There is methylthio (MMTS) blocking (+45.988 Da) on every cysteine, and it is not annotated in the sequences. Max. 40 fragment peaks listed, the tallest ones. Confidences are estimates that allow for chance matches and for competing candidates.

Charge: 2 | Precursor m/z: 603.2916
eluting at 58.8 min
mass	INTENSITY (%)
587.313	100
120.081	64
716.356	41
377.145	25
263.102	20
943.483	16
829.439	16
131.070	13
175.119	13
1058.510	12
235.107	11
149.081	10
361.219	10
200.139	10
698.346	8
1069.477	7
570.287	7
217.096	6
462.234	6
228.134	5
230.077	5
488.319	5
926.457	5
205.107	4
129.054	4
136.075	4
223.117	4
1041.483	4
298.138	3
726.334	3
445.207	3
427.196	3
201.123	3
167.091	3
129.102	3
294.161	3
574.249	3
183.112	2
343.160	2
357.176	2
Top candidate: FDNLEPESVR
Chance of being right: 99%
Lower-ranked matches: none
Modified residues: none | Theoretical neutral mass: 1204.5724 Da | Precursor error: -3.1 ppm | Order taken from the database: P6-E7, S8-V9
Marked peaks: Imm-F 120.08, y_1+ 175.12, NL-CO internal 200.14, NL internal 228.13, DN internal 230.08, a_2+ 235.11, b_2+ 263.10, y_5++ 294.16, DNL internal 343.16, NLE internal 357.18, y_3+ 361.22, b_3+ 377.15, y_5-NH3+ 570.29, y_5+ 587.31, y_6-H2O+ 698.35, y_6+ 716.36, y_7+ 829.44, y_8-NH3+ 926.46, y_8+ 943.48, y_9-NH3+ 1041.48, y_9+ 1058.51

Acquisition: This sample is of Marchantia polymorpha origin. Enzymatic digestion was performed using trypsin. The spectra come from Orbitrap Exploris 480, and fragmentation was by HCD.